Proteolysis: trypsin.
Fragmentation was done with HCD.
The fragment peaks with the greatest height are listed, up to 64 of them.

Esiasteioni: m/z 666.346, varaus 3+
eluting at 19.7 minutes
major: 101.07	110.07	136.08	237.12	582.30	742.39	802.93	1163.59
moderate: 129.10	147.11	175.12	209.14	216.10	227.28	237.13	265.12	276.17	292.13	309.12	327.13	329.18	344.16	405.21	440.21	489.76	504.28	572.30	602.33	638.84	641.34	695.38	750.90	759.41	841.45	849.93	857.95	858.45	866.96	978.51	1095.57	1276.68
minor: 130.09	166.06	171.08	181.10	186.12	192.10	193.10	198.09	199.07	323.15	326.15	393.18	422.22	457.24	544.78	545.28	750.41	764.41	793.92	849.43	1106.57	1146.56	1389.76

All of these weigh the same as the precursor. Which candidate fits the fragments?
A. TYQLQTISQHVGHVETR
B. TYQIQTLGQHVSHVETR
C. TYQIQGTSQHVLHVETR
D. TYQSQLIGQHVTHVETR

Answer: D

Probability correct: 99%
Fragment ions: imm. Q 101.07, imm. H 110.07, imm. Y 136.08, y1 175.12, internal QS-H2O 198.09, internal HV-CO 209.14, internal QS 216.10, a2 237.12, internal HV 237.13, b2 265.12, y2 276.17, internal YQ 292.13, internal GQH 323.15, internal QSQ-H2O 326.15, internal SQL 329.18, internal QSQ 344.16, b3 393.18, y3 405.21, internal GQHV 422.22, internal QSQL 457.24, y8^2 489.76, y4 504.28, y9-H2O^2 544.78, y9-NH3^2 545.28, y10^2 582.30, y11^2 638.84, y5 641.34, y12^2 695.38, y6 742.39, y13-H2O^2 750.41, y13-NH3^2 750.90, y13^2 759.41, y14-H2O^2 793.92, y14^2 802.93, y7 841.45, y15-H2O^2 857.95, y15-NH3^2 858.45, y15^2 866.96, y8 978.51, y9 1106.57, y10-NH3 1146.56, y10 1163.59, y11 1276.68, y12 1389.76